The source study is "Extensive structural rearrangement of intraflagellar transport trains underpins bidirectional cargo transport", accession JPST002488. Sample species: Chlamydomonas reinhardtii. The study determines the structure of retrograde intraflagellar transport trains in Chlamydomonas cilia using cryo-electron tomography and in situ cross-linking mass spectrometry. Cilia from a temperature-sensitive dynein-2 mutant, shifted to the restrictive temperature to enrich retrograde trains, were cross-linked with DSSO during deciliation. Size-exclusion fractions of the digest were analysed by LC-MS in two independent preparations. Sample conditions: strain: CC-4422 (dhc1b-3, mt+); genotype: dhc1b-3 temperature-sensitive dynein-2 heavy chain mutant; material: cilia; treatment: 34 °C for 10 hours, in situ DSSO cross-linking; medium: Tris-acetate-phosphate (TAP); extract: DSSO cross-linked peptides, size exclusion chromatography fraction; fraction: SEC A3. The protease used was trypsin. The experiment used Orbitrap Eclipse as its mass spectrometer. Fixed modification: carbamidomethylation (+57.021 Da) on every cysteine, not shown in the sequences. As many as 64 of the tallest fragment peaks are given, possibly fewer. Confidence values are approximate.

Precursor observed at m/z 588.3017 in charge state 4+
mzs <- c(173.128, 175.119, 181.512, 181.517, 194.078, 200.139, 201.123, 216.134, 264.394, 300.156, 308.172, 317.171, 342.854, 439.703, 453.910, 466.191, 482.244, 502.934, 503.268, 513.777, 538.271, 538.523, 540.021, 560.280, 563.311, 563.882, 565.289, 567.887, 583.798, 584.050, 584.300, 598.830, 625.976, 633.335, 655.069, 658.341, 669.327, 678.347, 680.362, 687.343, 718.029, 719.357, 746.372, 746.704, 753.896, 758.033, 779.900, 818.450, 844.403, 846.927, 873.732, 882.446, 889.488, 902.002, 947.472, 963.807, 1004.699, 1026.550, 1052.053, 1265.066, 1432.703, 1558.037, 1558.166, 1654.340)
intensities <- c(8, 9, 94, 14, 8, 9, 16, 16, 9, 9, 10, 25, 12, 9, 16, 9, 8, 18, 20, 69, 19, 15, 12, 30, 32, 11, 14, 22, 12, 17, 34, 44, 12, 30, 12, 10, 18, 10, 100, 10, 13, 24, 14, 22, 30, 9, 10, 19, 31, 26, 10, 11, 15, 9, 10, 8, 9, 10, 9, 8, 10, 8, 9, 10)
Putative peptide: LSKEEAGEFYAVHAGKPFVDR, probability 99%
Mods: none | Molecular formula: C107H160N28O32 | Theoretical neutral mass: 2349.1753 Da | Precursor mass error: +1.0 ppm | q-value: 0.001 | Residues whose order the peaks leave open: K3-E5, G7-E8, G15-K16, P17-D20
Peak assignments: a2 (173.128), y1 (175.119), b2 (201.123), SK internal (216.134), AVH internal (308.172), y5++ (317.171), y9+++ (342.854), y12+++ (453.910), y13+++ (502.934), y13+++ isotope (503.268), y9++ (513.777), y19++++ (538.271), y19++++ isotope (538.523), y10++ (563.311), parent-H2O++++ (583.798), parent-NH3++++ (584.050), parent-NH3++++ isotope (584.300), y11++ (598.830), y5 (633.335), b6 (658.341), y12++ (680.362), y20+++ (746.372), y20+++ isotope (746.704), y13++ (753.896), y7 (818.450), b8 (844.403), y15++ (846.927), y16++ (882.446), y8 (889.488), y9 (1026.550)